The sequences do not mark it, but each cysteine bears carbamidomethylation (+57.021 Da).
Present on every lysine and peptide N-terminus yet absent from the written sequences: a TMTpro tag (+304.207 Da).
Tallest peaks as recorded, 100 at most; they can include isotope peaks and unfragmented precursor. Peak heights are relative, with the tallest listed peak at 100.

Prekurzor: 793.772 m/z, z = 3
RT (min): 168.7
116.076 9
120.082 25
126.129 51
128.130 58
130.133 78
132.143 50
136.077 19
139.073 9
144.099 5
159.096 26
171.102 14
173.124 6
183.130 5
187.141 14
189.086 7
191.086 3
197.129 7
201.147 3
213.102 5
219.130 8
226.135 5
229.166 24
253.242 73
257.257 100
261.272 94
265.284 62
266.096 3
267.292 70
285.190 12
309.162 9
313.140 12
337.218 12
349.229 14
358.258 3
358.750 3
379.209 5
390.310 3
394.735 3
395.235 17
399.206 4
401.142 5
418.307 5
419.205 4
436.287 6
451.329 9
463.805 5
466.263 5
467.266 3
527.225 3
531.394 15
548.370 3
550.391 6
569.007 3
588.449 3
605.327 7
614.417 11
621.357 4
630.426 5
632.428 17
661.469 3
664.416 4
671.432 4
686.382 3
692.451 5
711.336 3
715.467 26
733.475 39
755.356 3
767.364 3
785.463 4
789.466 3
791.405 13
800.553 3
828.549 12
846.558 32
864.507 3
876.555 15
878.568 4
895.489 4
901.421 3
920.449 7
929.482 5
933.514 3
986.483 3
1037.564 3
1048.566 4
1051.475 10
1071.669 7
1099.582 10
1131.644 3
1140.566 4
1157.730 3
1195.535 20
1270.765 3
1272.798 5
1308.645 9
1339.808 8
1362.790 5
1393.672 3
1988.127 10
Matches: {"LLTTIPQIGSMEWSETLR": 0.99}
PTMs: only the fixed ones
Calculated monoisotopic mass: 2378.2840 Da
Explained intensity: 33%
Protein's organism: Cricetulus griseus
Measured neutral mass: 2378.294 Da
Labelled peaks:
126.129	reporter ion
128.130	reporter ion
130.133	reporter ion
132.143	reporter ion
390.310	a1
605.327	y5
614.417	b3-H2O
632.428	b3
715.467	b4-H2O
733.475	b4
767.364	y13^2
791.405	y6
828.549	b5-H2O
846.558	b5
920.449	y7
1051.475	y8
1071.669	b7
1195.535	y10
1308.645	y11

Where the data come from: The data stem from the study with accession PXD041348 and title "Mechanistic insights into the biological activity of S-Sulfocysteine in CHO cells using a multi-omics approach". The biological source of the sample is Cricetulus griseus. Sample details: run type: fraction series; strain: CHO-K1 GS; material: cells; extract: tryptic peptides, high pH reversed-phase fraction; fraction: fraction 4. The peptides result from digestion with trypsin. Spectrometer: timsTOF Pro.